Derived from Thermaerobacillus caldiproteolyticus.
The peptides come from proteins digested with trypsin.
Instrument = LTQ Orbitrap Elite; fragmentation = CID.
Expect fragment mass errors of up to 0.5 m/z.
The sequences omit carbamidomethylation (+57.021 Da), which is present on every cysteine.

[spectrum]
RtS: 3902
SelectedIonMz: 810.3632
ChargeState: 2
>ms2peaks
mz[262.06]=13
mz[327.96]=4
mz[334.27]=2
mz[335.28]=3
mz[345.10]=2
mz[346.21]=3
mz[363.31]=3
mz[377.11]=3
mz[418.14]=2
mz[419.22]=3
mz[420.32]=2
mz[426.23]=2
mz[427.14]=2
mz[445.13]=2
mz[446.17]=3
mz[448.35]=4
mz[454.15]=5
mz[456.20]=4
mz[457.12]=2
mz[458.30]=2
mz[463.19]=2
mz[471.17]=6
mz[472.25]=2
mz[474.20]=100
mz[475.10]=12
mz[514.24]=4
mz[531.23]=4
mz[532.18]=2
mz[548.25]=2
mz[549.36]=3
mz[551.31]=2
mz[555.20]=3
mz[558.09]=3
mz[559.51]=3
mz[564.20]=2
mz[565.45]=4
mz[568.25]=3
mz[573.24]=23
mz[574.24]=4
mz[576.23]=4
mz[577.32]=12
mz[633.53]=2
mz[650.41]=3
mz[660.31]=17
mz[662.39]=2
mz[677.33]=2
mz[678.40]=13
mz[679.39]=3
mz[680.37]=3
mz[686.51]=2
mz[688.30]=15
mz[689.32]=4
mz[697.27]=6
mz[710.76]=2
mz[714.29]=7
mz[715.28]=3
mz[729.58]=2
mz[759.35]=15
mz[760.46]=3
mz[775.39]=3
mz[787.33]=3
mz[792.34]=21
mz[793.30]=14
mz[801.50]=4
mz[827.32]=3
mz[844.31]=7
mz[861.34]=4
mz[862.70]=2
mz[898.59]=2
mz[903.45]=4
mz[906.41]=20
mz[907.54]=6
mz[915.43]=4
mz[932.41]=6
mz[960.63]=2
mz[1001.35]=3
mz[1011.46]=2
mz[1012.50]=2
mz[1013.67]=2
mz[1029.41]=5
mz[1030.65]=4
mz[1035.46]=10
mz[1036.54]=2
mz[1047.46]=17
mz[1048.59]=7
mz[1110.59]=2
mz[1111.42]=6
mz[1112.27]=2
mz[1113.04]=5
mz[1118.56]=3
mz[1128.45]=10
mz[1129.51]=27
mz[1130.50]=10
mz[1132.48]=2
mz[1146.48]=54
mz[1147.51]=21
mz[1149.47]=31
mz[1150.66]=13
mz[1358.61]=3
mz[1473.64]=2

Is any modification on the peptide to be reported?
Modifications to report: none.

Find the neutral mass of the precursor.
Computed: 1618.712 Da. Method: (m/z − 1.00728) × 2.

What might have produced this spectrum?
AGDNINEFADVPDDK
ID confidence: secure

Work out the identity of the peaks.
474.20: y4
1146.48: b11
1149.47: y10
1129.51: b11-17
573.24: y5
1147.51: b11 isotope
906.41: y8
1047.46: b10
759.35: y7
688.30: y6
1150.66: y10 isotope
262.06: y2
475.10: y4 isotope
1128.45: b11-18
1035.46: y9
1130.50: b11-17 isotope
1048.59: b10 isotope
714.29: b7
844.31: b8-17
932.41: b9
907.54: y8 isotope
697.27: b7-17
471.17: b5
454.15: b5-17
1029.41: b10-18
456.20: y4-18
915.43: b9-17
689.32: y6 isotope
861.34: b8
574.24: y5 isotope
760.46: y7 isotope
568.25: b6-17
715.28: b7 isotope
555.20: y5-18
377.11: y3
1132.48: y10-17
1036.54: y9 isotope
472.25: b5 isotope

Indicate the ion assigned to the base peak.
The peak at m/z 474.20 is y4: the last 4 residues (PDDK), charge 1+.

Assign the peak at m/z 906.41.
m/z 906.41 is identified as y8, representing the last 8 residues (FADVPDDK), charge 1+.